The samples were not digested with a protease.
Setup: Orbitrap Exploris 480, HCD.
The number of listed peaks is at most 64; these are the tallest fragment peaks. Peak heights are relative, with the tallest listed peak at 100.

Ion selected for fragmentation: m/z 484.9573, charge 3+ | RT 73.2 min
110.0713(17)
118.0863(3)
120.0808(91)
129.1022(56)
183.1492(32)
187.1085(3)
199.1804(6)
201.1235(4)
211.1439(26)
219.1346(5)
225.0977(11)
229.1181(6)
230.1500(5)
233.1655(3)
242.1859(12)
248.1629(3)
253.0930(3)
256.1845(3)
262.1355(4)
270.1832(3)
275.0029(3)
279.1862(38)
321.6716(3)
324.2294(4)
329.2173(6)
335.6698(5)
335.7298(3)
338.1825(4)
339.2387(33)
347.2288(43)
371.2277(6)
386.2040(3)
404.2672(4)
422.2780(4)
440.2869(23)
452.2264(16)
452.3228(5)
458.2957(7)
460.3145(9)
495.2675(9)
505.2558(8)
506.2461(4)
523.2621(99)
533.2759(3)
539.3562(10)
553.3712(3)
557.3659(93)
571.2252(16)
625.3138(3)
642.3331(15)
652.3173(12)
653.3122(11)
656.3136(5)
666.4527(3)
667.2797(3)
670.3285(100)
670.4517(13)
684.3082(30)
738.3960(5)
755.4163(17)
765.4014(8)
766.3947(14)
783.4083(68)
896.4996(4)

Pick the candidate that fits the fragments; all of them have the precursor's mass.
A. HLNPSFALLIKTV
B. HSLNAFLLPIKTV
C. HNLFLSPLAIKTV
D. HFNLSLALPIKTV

Candidate B. b and y ions that find a matching peak: 4 for A, 17 for B, 4 for C and 10 for D.

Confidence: high, 99%
Peak identities:
110.0713 imm. H
118.0863 y(1)
120.0808 imm. F
183.1492 LP-CO internal
201.1235 y(2)-H2O
211.1439 LP internal
219.1346 y(2)
225.0977 b(2)
230.1500 KT internal
242.1859 IK internal
262.1355 b(5)²⁺
270.1832 y(5)-H2O²⁺
279.1862 y(5)²⁺
324.2294 LLP internal
329.2173 y(3)-H2O
335.6698 b(6)²⁺
335.7298 y(6)²⁺
338.1825 b(3)
339.2387 PIK internal
347.2288 y(3)
386.2040 SLNA internal
440.2869 PIKT internal
452.2264 b(4)
452.3228 LPIK internal
460.3145 y(4)
495.2675 a(5)
505.2558 b(5)-H2O
523.2621 b(5)
539.3562 y(5)-H2O
557.3659 y(5)
642.3331 a(6)
652.3173 b(6)-H2O
653.3122 b(6)-NH3
670.3285 b(6)
670.4517 y(6)
755.4163 a(7)
765.4014 b(7)-H2O
766.3947 b(7)-NH3
783.4083 b(7)
896.4996 b(8)